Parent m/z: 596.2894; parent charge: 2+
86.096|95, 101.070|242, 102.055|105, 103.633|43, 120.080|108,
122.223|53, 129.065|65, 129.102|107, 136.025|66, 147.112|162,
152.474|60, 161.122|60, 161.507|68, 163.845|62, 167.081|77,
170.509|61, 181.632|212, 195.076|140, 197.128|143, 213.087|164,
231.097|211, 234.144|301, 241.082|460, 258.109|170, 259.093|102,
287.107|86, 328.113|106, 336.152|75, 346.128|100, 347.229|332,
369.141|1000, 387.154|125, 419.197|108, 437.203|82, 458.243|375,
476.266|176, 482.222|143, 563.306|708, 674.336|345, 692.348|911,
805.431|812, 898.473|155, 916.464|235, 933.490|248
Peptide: EEQLESELSK
Reliability: 0.85
Next best: EEQLESEISK (0.10)
PTMs: none
Calculated mass: 1190.5667 Da
Precursor error: -2.0 ppm
Matched peaks under the best match: 86.096 imm(L/I); 101.070 imm(Q); 102.055 a1; 129.102 y1-H2O; 147.112 y1; 231.097 a2; 234.144 y2; 241.082 b2-H2O; 258.109 internal EQ; 259.093 b2; 347.229 y3; 369.141 b3-H2O; 387.154 b3; 458.243 y8-H2O²⁺; 476.266 y4; 482.222 b4-H2O; 563.306 y5; 674.336 y6-H2O; 692.348 y6; 805.431 y7; 916.464 y8-NH3; 933.490 y8

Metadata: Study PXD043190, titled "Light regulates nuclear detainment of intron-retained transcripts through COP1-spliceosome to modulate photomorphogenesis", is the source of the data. Organism of origin: Arabidopsis thaliana. Conditions of this sample: genotype: DCS1 overexpression (YFP tag); treatment: immunoprecipitation bait DCS1 (YFP tag). The proteins had been digested by trypsin. MS/MS on Orbitrap Fusion, fragmentation by HCD.